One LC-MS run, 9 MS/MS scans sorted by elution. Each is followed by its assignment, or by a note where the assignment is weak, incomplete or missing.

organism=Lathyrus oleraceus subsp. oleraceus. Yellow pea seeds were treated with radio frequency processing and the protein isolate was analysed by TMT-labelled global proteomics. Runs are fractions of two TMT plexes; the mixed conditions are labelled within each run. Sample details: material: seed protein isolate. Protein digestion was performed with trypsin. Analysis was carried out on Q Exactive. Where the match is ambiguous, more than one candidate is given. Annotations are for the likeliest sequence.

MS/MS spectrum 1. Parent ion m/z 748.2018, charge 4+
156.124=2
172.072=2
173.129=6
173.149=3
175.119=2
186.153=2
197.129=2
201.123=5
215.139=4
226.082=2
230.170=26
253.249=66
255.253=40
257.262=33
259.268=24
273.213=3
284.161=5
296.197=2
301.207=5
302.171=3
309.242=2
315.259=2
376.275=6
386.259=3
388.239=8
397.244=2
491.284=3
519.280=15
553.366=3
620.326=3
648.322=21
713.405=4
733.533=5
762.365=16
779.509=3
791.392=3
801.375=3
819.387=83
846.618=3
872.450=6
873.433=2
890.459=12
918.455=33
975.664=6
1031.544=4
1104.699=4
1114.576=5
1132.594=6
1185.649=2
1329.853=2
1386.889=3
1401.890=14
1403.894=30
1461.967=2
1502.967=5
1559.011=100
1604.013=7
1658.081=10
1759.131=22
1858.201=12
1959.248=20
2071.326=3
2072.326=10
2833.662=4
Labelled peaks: 376.28 [y1] | 733.53 [y2] | 846.62 [y3] | 975.66 [y4] | 1104.70 [y5] | 1461.97 [y6] | 1559.01 [y7] | 1658.08 [y8] | 553.37 [y8^3] | 1759.13 [y9] | 1858.20 [y10] | 1959.25 [y11] | 2072.33 [y12] | 301.21 [b1] | 388.24 [b2] | 519.28 [b3] | 648.32 [b4] | 762.37 [b5] | 819.39 [b6] | 918.46 [b7] | 1031.54 [b8] | 1132.59 [b9] | 801.38 [b6-H2O] | 1114.58 [b9-H2O] | 273.21 [a1] | 491.28 [a3] | 620.33 [a4] | 791.39 [a6] | 890.46 [a7] | 172.07 [internal-NG] | 173.13 [internal-TV-CO] | 197.13 [internal-VP] | 201.12 [internal-TV] | 215.14 [internal-LT] | 284.16 [internal-TVT-H2O] | 302.17 [internal-TVT] | 397.24 [internal-VTVP] | 713.41 [internal-PK[TMT6plex]EE] | 230.17 [whole tag]
Suggested sequence: [TMT6plex]-ASMENGVLTVTVPK[TMT6plex]EEIK[TMT6plex]K[TMT6plex] [98%]
Mods: a TMT 6/10/11-plex tag on the N-terminus, a TMT 6/10/11-plex tag on K14, a TMT 6/10/11-plex tag on K18 and a TMT 6/10/11-plex tag on K19
Backbone bonds with an ion: 18 of 18
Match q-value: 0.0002

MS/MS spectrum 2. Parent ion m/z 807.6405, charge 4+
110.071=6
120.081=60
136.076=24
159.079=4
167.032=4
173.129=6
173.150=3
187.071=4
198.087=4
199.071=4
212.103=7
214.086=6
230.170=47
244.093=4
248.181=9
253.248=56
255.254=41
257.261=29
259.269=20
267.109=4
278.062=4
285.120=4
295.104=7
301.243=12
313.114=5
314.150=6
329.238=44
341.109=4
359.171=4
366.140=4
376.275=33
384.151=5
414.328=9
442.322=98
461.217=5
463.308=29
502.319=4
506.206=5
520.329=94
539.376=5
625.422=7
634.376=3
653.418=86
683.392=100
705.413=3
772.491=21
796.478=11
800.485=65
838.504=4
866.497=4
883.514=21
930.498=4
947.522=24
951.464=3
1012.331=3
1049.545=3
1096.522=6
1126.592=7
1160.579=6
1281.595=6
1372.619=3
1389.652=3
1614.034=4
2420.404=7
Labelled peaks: 376.28 [y1] | 463.31 [y2] | 520.33 [y3] | 683.39 [y4] | 796.48 [y5] | 883.51 [y6] | 1126.59 [y9] | 329.24 [b1] | 442.32 [b2] | 539.38 [b3] | 653.42 [b4] | 800.49 [b5] | 947.52 [b6] | 1096.52 [b7] | 1281.60 [b9] | 502.32 [y3-H2O] | 930.50 [b6-NH3] | 1160.58 [b8-CH4SO] | 1389.65 [b11-CH4SO] | 301.24 [a1] | 414.33 [a2] | 625.42 [a4] | 772.49 [a5] | 187.07 [internal-GE] | 212.10 [internal-PN] | 244.09 [internal-GGE] | 278.06 [internal-C[+45.9877]Q] | 359.17 [internal-PNF] | 506.21 [internal-PNFM[+15.9949]] | 120.08 [F immonium] | 136.08 [Y immonium] | 230.17 [whole tag]
Suggested sequence: [+229.1629]-VIPNFM[+15.9949]C[+45.9877]QGGDFTAGNGTGGESIYGSK[+229.1629] [90%]

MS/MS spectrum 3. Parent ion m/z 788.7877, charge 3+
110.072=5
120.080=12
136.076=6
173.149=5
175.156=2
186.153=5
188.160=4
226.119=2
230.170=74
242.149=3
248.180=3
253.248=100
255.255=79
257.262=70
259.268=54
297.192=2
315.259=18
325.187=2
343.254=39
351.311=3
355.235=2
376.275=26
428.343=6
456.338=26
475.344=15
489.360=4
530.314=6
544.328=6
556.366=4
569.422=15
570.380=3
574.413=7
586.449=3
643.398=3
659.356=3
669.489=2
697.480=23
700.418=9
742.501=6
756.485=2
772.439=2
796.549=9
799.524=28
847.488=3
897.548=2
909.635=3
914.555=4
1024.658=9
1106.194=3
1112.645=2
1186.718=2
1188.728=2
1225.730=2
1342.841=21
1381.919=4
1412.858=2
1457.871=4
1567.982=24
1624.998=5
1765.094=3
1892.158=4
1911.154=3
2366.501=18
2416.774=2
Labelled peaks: 376.28 [y1] | 489.36 [y2] | 530.31 [b4] | 643.40 [b5] | 700.42 [b6] | 847.49 [b7] | 120.08 [F immonium] | 136.08 [Y immonium] | 230.17 [whole tag]
Suggested sequence: [TMT6plex]-GTAALGFAQYVPNENLLK[TMT6plex] [45%]
Looks chimeric with: [TMT6plex]-LILQVIDK[TMT6plex]ADGPAVVK[TMT6plex] (3+), giving 456.34 [b2] | 475.34 [y2] | 569.42 [b3] | 574.41 [y3] | 697.48 [b4] | 742.50 [y5] | 796.55 [b5] | 799.52 [y6] | 909.64 [b6] | 914.56 [y7] | 1024.66 [b7] | 1342.84 [y9] | 1381.92 [b8] | 1457.87 [y10] | 1567.98 [b10] | 1625.00 [b11] | 1892.16 [b14]

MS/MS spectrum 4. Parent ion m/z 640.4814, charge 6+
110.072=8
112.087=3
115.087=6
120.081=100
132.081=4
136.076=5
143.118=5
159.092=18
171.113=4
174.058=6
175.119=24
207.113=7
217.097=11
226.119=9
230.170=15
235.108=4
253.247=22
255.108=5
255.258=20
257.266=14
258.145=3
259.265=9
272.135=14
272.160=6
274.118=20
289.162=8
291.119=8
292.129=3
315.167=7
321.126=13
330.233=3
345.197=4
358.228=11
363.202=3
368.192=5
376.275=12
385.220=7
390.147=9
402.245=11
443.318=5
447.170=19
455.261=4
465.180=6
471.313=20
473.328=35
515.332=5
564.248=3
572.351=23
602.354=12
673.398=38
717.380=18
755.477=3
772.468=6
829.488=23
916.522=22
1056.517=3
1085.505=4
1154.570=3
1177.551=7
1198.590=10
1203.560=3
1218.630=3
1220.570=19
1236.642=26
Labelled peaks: 376.28 [y1] | 473.33 [y2] | 358.23 [b2] | 471.31 [b3] | 602.35 [b4] | 717.38 [b5] | 330.23 [a2] | 443.32 [a3] | 110.07 [H immonium] | 120.08 [F immonium] | 136.08 [Y immonium] | 159.09 [W immonium] | 230.17 [whole tag]
Suggested sequence: [+229.1629]-GAIMDTQAVADAC[+45.9877]SSGHIGGYSGDVWFPQPAPK[+229.1629] [60%]

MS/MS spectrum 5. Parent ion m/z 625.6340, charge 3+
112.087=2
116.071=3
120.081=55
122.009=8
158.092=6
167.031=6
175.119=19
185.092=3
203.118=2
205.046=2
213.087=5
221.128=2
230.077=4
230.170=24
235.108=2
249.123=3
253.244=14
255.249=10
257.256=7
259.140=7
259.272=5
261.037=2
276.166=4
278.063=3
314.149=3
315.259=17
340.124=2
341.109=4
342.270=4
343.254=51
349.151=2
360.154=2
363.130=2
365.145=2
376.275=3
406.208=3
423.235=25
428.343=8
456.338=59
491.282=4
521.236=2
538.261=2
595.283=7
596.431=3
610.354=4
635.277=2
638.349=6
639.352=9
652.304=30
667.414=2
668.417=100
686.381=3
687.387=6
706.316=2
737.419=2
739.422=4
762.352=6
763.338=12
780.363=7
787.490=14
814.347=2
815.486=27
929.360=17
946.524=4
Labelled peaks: 175.12 [y1] | 276.17 [y2] | 423.24 [y3] | 538.26 [y4] | 595.28 [y5] | 652.30 [y6] | 780.36 [y7] | 929.36 [y8] | 343.25 [b1] | 456.34 [b2] | 668.42 [b4] | 815.49 [b5] | 946.52 [b6] | 158.09 [y1-NH3] | 259.14 [y2-NH3] | 406.21 [y3-NH3] | 203.12 [y3-H2O^2] | 521.24 [y4-NH3] | 635.28 [y6-NH3] | 762.35 [y7-H2O] | 763.34 [y7-NH3] | 315.26 [a1] | 428.34 [a2] | 787.49 [a5] | 185.09 [internal-PD-CO] | 213.09 [internal-PD] | 221.13 [internal-FT-CO] | 230.08 [internal-GGD] | 249.12 [internal-FT] | 278.06 [internal-C[+45.9877]Q] | 360.15 [internal-PDF] | 112.09 [R-NH3 immonium] | 120.08 [F immonium] | 230.17 [whole tag]
Suggested sequence: [+229.1629]-IIPDFMC[+45.9877]QGGDFTR [90%]

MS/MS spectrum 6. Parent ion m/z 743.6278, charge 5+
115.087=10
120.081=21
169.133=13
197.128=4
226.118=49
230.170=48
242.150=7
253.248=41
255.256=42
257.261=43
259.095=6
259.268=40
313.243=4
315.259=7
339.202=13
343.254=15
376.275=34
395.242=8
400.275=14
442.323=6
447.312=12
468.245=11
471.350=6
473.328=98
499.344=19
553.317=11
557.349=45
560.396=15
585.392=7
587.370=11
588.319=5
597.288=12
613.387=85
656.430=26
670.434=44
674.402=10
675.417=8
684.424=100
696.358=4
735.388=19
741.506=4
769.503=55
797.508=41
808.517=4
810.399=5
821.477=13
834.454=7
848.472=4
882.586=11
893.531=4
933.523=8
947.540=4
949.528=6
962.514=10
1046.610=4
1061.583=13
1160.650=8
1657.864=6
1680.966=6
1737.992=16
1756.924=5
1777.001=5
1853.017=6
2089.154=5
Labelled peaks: 376.28 [y1] | 473.33 [y2] | 587.37 [y3] | 674.40 [y4] | 821.48 [y5] | 949.53 [y6] | 343.25 [b1] | 400.28 [b2] | 499.34 [b3] | 613.39 [b4] | 684.42 [b5] | 797.51 [b6] | 315.26 [a1] | 471.35 [a3] | 585.39 [a4] | 656.43 [a5] | 339.20 [internal-IPQ] | 468.25 [internal-PQIE] | 588.32 [internal-K[TMT6plex]DD] | 597.29 [internal-PQIEE] | 696.36 [internal-PQIEEV] | 735.39 [internal-FK[TMT6plex]DD] | 120.08 [F immonium] | 230.17 [whole tag]
Suggested sequence: [TMT6plex]-IGVNAIPQIEEVNIFK[TMT6plex]DDVVIQFSNPK[TMT6plex] [90%]
Mods: a TMT 6/10/11-plex tag on the N-terminus, a TMT 6/10/11-plex tag on K16 and a TMT 6/10/11-plex tag on K27
Backbone bonds with an ion: 12 of 26
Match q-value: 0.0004

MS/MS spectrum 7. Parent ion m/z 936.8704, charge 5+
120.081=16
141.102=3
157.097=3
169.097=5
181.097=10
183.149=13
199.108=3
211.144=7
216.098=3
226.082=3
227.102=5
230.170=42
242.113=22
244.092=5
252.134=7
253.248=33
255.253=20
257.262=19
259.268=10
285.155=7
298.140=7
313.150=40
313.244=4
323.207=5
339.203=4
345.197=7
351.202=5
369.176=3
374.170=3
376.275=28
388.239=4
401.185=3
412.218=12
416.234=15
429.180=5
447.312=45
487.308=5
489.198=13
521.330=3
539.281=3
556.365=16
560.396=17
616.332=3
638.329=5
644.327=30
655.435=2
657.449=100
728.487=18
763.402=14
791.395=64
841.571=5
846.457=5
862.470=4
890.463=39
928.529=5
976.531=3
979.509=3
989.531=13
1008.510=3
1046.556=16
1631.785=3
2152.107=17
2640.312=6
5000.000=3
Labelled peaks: 376.28 [y1] | 447.31 [y2] | 560.40 [y3] | 657.45 [y4] | 728.49 [y5] | 841.57 [y6] | 345.20 [b1] | 416.23 [b2] | 644.33 [b4] | 791.40 [b5] | 890.46 [b6] | 989.53 [b7] | 1046.56 [b8] | 1631.79 [b13] | 2152.11 [b15] | 2640.31 [b19] | 388.24 [a2] | 616.33 [a4] | 763.40 [a5] | 862.47 [a6] | 141.10 [internal-AP-CO] | 157.10 [internal-VG] | 169.10 [internal-AP] | 183.15 [internal-PL-CO] | 199.11 [internal-PE-CO] | 211.14 [internal-PL] | 216.10 [internal-TN] | 226.08 [internal-NE-H2O] | 227.10 [internal-PE] | 244.09 [internal-NE] | 374.17 [internal-PEF] | 489.20 [internal-PEFD] | 521.33 [internal-YK[+229.1629]] | 120.08 [F immonium] | 230.17 [whole tag]
Suggested sequence: [+229.1629]-DAPMFVVGVNENEYK[+229.1629]PEFDIISNASC[+45.9877]TTNC[+45.9877]LAPLAK[+229.1629] [90%]

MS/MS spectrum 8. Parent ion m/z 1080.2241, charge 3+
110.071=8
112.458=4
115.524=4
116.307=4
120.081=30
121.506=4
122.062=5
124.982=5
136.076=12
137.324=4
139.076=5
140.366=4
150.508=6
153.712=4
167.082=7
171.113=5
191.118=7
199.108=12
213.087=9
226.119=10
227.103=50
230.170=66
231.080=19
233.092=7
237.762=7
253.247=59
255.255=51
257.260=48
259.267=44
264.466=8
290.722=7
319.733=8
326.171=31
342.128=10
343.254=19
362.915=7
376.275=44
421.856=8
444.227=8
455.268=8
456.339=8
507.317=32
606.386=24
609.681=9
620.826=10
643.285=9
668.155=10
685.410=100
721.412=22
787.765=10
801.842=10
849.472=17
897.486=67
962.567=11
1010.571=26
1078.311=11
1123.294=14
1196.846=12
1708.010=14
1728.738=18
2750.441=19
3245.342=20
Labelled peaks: 376.28 [y1] | 507.32 [y2] | 606.39 [y3] | 721.41 [y4] | 849.47 [y5] | 343.25 [b1] | 456.34 [b2] | 685.41 [b4] | 897.49 [b6] | 1010.57 [b7] | 326.17 [internal-PDL] | 342.13 [internal-DPE] | 120.08 [F immonium] | 230.17 [whole tag]
Suggested sequence: [TMT6plex]-ILNDPDLMTAFSDPEVM[Oxidation]AALQDVMK[TMT6plex] [45%] / [TMT6plex]-ILNDPDLM[Oxidation]TAFSDPEVMAALQDVMK[TMT6plex] [40%]
Localization is not certain.

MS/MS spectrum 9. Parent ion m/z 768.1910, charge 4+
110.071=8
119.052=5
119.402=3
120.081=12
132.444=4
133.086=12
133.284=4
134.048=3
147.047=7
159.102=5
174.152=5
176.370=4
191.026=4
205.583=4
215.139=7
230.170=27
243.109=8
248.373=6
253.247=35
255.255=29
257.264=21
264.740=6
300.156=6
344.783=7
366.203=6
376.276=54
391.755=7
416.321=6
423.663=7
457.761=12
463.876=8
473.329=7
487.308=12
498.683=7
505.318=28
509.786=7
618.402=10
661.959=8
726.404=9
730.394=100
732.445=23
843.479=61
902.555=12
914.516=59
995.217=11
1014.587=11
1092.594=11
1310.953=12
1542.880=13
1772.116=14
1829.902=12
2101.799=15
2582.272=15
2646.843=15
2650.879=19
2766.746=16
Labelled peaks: 376.28 [y1] | 505.32 [y2] | 618.40 [y3] | 732.45 [y4] | 902.56 [y6] | 487.31 [b3] | 730.39 [b5] | 843.48 [b6] | 914.52 [b7] | 215.14 [internal-LT] | 243.11 [internal-GGQ] | 300.16 [internal-DLA] | 230.17 [whole tag]
Suggested sequence: [TMT6plex]-SGLQDLAVLTGGQLITEELGLNLEK[TMT6plex] [90%]
Mods: a TMT 6/10/11-plex tag on the N-terminus and a TMT 6/10/11-plex tag on K25
Backbone bonds with an ion: 9 of 24
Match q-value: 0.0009